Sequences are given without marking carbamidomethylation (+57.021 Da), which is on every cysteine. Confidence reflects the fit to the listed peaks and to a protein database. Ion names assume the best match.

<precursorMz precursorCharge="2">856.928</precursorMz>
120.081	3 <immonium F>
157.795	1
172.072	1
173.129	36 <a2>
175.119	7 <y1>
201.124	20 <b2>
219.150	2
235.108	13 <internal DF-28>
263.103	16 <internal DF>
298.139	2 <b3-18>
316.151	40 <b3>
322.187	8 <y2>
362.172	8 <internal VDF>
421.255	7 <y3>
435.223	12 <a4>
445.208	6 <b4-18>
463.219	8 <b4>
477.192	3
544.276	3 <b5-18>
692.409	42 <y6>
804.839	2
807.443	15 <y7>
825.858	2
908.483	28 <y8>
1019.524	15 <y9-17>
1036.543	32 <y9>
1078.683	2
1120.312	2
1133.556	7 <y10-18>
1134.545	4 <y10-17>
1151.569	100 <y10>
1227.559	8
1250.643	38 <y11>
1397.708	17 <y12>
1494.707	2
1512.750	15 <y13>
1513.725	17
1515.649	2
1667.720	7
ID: TVDFVDQTDGTIVFR
Estimated confidence: 99%
PTMs: none; Chemical formula: C76H117N19O26; Intensity explained: 91%; Bond coverage: 11 of 14; Protein: tRNA-dihydrouridine(20) synthase [NAD(P)+]-like (LOC113501091, A0A7E5WCL7); Residues: 56-70; Organism: Trichoplusia ni

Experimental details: The study's record names Spodoptera frugiperda and Trichoplusia ni. Conditions of this sample: strain: High Five; material: cells; extract: tryptic peptides, high pH reversed-phase prefractionated; method: MaxQuant Andromeda peak list, HCD FTMS. The protease used was trypsin. The peak lists were processed by MaxQuant, which moves fragments of known charge to their 1+ m/z.